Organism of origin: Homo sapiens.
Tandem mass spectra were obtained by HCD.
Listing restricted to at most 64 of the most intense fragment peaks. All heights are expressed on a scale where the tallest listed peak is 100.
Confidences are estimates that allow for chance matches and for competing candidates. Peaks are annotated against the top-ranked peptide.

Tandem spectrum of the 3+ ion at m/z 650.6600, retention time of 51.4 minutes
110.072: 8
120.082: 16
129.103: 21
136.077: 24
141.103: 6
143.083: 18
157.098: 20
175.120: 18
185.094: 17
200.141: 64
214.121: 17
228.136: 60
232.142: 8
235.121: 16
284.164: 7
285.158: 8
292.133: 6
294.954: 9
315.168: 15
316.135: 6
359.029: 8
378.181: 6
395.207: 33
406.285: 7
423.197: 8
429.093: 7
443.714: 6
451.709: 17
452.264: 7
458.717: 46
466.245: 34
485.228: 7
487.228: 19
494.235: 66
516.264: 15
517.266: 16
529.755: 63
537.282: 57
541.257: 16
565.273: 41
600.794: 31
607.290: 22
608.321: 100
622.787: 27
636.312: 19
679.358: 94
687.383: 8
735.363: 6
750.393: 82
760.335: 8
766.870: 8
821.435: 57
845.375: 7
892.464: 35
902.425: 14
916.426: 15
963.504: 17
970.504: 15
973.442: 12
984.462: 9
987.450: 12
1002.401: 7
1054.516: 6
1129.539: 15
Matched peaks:
m/z 608.321: y6
m/z 679.358: y7
m/z 750.393: y8
m/z 200.141: a2
m/z 228.136: b2
m/z 821.435: y9
m/z 537.282: y5
m/z 892.464: y10
m/z 466.245: y4
m/z 395.207: y3
m/z 136.077: imm Y
m/z 157.098: int. SP-28
m/z 143.083: int. AA
m/z 175.120: y1
m/z 185.094: int. SP
m/z 963.504: y11
m/z 214.121: int. AAA
m/z 315.168: b3
m/z 1129.539: b12
m/z 916.426: b9
m/z 232.142: y2
m/z 285.158: int. AAAA
m/z 292.133: int. AYG
m/z 378.181: y3-17
Assignment: NISPQM[Oxidation]SAAAAAAAAAAAYGR 0.99
Molecular formula: C81H132N26O28S
Share of listed intensity explained: 56%
Bonds covered: 14 of 20
Protein match: Transducin-like enhancer protein 4 (TLE4, Q04727)
Protein positions: 398-418
Species: Homo sapiens
Measured neutral mass: 1948.958 Da